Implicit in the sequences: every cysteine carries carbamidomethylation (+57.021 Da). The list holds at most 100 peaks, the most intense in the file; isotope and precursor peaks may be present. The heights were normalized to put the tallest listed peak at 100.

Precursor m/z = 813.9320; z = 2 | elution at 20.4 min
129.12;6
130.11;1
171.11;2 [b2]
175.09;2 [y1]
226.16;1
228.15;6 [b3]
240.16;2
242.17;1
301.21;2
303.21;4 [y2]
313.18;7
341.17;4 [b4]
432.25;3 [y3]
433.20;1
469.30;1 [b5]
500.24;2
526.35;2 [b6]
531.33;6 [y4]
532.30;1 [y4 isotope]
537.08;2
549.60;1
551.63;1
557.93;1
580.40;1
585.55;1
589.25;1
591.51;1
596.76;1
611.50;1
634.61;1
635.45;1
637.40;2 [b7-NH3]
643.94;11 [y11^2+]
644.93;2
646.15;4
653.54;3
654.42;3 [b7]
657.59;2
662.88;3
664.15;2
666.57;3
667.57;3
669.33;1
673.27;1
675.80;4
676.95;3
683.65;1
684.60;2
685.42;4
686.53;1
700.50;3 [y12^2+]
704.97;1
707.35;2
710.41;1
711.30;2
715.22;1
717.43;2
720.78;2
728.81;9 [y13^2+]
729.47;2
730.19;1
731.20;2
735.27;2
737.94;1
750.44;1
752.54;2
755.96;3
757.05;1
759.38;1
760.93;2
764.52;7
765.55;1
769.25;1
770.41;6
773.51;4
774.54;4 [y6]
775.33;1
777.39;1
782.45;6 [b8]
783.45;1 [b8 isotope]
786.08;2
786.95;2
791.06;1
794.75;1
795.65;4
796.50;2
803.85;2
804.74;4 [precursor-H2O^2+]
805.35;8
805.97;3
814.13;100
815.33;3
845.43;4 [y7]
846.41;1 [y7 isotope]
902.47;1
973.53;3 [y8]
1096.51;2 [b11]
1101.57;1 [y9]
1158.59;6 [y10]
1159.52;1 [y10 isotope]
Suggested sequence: VAGLKGQQAQDVEQR
Certainty: confident
Molecular formula: C67H115N23O24
Calculated mass: 1625.8485 Da
Precursor error: +0.6 ppm
Cleavages seen: 12 of 14
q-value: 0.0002
Source protein: Polyphosphate kinase (ppk, A0ABU5LLJ1)
Protein positions: 73-87
Observed mass: 1625.849 Da
Order not fixed by the main ion series: V1-A2, Q10-D11

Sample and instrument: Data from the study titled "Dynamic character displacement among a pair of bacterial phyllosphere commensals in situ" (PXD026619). Species in the dataset: Rhizobium sp. Leaf68 and Sphingomonas sp. Leaf257. Proteins were proteolysed with trypsin. These are HCD spectra acquired on Orbitrap Fusion. Low-resolution MS/MS; allow 0.5 m/z on fragment masses.